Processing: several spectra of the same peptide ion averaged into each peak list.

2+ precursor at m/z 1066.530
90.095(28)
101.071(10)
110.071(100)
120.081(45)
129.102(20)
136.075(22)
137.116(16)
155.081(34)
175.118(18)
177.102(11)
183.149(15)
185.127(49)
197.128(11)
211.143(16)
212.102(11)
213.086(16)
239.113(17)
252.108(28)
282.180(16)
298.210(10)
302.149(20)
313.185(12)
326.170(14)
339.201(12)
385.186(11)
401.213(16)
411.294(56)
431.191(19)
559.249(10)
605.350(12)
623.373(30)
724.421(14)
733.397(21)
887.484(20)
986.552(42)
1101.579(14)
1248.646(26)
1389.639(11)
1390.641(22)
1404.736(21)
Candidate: K[Carbamyl]T[Carbamyl]HNQGVFDVYTPDILR[Carbamyl]
Assignment confidence: uncertain
Alternative assignments: QQVM[Oxidation]ESLDQAGWRLDALR, outside chance
Peak annotations, taking the likeliest candidate:
Q immonium: 101.071
H immonium: 110.071
F immonium: 120.081
Y immonium: 136.075

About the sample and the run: Sample from Escherichia coli. Tandem mass spectra were obtained by HCD.